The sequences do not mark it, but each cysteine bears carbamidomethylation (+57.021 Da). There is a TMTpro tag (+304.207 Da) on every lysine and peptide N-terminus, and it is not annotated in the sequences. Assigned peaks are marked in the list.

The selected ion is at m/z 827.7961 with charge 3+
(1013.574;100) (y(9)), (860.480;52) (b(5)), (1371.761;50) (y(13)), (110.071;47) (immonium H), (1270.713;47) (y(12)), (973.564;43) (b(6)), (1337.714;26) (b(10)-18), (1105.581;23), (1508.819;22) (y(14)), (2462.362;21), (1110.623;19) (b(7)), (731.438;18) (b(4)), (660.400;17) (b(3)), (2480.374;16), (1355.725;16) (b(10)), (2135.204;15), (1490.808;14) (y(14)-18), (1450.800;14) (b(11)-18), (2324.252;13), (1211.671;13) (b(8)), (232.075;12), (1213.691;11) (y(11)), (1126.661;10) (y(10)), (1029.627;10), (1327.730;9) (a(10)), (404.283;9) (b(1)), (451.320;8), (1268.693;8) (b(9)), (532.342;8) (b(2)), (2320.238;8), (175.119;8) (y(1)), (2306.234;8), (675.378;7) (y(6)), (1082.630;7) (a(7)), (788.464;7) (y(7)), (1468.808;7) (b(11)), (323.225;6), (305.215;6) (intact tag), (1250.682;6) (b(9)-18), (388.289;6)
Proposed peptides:
- VQQAELHTGSLPQIQSTALR	99%
Mods: only the fixed ones
Formula: C101[13C]7H182N30[15N]2O34
Monoisotopic mass: 2480.3672 Da
Matched intensity: 80%
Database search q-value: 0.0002
Protein match: Acetyl-CoA carboxylase 1 (Acaca, P11497)
Taxon: Rattus norvegicus
Neutral mass: 2480.366 Da

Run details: The sample under study is from Rattus norvegicus. Experimental condition: material: hippocampus; time: young adult (8 weeks old at start); tmt mix: ethanol gavage and water gavage rats; fraction: 1. Proteins were cut into peptides with trypsin. MS/MS acquired on Q Exactive HF.